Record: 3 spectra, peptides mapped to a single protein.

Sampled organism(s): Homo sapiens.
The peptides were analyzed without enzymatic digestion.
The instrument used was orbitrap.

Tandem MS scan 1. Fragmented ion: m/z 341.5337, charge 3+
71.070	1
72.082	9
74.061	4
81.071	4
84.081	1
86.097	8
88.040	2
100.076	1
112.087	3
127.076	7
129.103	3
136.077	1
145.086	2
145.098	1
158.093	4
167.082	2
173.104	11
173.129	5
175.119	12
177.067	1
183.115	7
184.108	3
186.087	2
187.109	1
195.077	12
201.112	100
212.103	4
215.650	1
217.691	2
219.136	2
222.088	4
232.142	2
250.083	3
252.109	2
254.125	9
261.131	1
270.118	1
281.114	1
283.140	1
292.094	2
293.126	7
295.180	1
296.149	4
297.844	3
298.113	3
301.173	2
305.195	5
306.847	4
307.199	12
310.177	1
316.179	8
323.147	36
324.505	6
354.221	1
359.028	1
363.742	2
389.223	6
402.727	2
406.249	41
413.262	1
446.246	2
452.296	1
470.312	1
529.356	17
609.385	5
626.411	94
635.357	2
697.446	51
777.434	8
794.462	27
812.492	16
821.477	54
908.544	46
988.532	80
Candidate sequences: {"NPNAPVVRR": "99%"}
Peak identities: 626.411 = y_5, 697.446 = y_6, 908.544 = y_8, 406.249 = y_7^2, 794.462 = y_7-NH3, 529.356 = y_4, 195.077 = b_2-NH3, 175.119 = y_1, 72.082 = imm V, 609.385 = y_5-NH3, 305.195 = y_5-NH3^2, 212.103 = b_2, 158.093 = y_1-NH3, 112.087 = imm R-NH3, 184.108 = a_2, 186.087 = NA internal, 452.296 = PVVR internal, 215.650 = y_3^2, 283.140 = PNA internal, 413.262 = y_3-NH3

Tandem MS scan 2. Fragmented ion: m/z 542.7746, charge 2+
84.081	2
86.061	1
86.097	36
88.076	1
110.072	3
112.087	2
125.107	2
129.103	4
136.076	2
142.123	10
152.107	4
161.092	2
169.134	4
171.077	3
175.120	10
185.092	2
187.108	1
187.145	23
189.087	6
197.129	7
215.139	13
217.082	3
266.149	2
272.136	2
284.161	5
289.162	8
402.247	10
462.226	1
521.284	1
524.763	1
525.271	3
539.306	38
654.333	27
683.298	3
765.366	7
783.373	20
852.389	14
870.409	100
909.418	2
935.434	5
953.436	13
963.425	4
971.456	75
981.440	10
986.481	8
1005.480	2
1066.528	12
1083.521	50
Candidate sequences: {"LTSEDHINR": "99%"}
Peak identities: 870.409 = y_7, 971.456 = y_8, 539.306 = y_4, 86.097 = imm L/I, 654.333 = y_5, 187.145 = a_2, 783.373 = y_6, 852.389 = y_7-H2O, 215.139 = b_2, 175.120 = y_1, 402.247 = y_3, 289.162 = y_2, 765.366 = y_6-H2O, 197.129 = b_2-H2O, 189.087 = TS internal, 284.161 = b_3-H2O, 683.298 = b_6, 217.082 = SE internal, 110.072 = imm H, 171.077 = TS-H2O internal, 161.092 = TS-CO internal, 272.136 = y_2-NH3, 112.087 = imm R-NH3

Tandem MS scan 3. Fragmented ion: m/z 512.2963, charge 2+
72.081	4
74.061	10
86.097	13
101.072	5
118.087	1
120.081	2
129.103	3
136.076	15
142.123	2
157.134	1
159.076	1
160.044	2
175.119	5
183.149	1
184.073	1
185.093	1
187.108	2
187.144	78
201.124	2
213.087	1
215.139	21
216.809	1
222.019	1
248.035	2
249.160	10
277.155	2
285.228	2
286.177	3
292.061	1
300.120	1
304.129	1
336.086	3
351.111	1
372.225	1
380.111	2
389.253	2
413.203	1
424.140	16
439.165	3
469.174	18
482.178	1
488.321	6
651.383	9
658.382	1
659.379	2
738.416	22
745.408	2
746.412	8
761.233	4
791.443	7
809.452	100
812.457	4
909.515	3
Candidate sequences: {"TIASYVTLR": "99%"}
Peak identities: 809.452 = y_7, 187.144 = a_2, 738.416 = y_6, 215.139 = b_2, 136.076 = imm Y, 86.097 = imm L/I, 74.061 = a_1, 651.383 = y_5, 791.443 = y_7-H2O, 488.321 = y_4, 175.119 = y_1, 72.081 = imm V, 286.177 = b_3, 389.253 = y_3, 201.124 = VT internal, 372.225 = y_3-NH3, 159.076 = AS internal

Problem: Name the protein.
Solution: Pleckstrin homology domain-containing family A member 5 (PLEKHA5, Q9HAU0).

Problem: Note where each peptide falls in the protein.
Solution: NPNAPVVRR (165-173), LTSEDHINR (224-232), TIASYVTLR (862-870).

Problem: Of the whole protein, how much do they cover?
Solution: 2% of the protein: 27 of 1116 residues.